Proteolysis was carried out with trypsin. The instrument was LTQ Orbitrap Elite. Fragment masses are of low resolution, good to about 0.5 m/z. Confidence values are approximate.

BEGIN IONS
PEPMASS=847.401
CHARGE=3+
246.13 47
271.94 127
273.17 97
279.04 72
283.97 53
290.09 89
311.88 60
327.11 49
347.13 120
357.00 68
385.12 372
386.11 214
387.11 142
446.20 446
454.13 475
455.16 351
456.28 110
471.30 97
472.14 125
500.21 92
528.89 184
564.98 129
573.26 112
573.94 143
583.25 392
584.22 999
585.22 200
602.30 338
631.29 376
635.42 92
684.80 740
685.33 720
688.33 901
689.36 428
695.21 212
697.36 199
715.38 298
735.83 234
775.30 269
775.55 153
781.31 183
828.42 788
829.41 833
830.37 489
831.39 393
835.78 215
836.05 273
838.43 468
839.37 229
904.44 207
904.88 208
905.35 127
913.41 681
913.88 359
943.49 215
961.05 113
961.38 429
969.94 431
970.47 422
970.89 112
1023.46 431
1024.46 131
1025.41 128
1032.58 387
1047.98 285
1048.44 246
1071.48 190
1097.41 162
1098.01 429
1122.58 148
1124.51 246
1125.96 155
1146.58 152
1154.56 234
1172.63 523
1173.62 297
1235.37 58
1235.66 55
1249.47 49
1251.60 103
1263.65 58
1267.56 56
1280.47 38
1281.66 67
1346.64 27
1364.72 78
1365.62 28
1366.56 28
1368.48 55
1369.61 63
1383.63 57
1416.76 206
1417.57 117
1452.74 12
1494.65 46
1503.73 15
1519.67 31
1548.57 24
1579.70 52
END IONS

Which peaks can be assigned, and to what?
y2 = 290.09; y3 = 347.13; y4 = 446.20; y6 = 631.29; y7 = 688.33; y8 = 775.30; y9 = 904.44; y10 = 961.38; y11 = 1124.51; y13 = 1368.48; y13^2 = 684.80; y14^2 = 735.83; y17^2 = 913.41; y18^2 = 969.94; y24^2 = 1235.37; b7 = 602.30; b8 = 715.38; b9 = 828.42; b10 = 943.49; b11 = 1071.48; b12 = 1172.63; b13^2 = 635.42; b14 = 1416.76; b15 = 1579.70; b21^2 = 1047.98; b22^2 = 1098.01; b23^2 = 1125.96; y18-18^2 = 961.05; b7-18 = 584.22; b8-18 = 697.36; b12-18 = 1154.56; b13-18 = 1251.60; b15-18^2 = 781.31; b7-18 isotope = 585.22; y7 isotope = 689.36; b12 isotope = 1173.62; b14 isotope = 1417.57

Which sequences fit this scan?
AGETGSVILDQTPFYGESGGQVGDR (confident)

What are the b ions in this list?
b7, b8, b9, b10, b11, b12, b13, b14, b15, b21, b22 and b23.

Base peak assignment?
m/z 584.22, ion b7-18, the first 7 residues (AGETGSV), charge 1+ after loss of water.

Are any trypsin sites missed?
None present.

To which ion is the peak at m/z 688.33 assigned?
m/z 688.33 is due to y7, that is, the last 7 residues (GGQVGDR), charge 1+.